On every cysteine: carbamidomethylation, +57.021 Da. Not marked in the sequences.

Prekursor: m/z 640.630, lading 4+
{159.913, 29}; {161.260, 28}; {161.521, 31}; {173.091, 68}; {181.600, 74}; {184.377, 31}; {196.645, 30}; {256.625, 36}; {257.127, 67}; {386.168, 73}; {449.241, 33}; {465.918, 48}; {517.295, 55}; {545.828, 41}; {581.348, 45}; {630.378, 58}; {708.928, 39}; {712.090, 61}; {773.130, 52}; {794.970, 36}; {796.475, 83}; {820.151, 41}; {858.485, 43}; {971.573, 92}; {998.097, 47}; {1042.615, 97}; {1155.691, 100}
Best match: TAAALHILVKEEKLALDLLEQIK
Match confidence: strong
Runners-up: n/a
Calculated mass: 2558.5047 Da | Bonds covered: 9 of 22 | Precursor neutral mass: 2558.491 Da | Order not shown by the fragments: A3-H6, I7-K13, D17-L18, E20-K23
Peak assignments: 517.30 (y4) | 630.38 (y5 +L) | 858.49 (y7 +DL) | 971.57 (y8 +L) | 1042.62 (y9 +A) | 1155.69 (y10 +L) | 998.10 (y17^2) | 796.48 (y21^3) | 820.15 (y22^3 +A) | 173.09 (b2 +TA) | 794.97 (b15^2)

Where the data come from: For digestion, trypsin was used. Instrument: Orbitrap Fusion Lumos (fragmentation by HCD).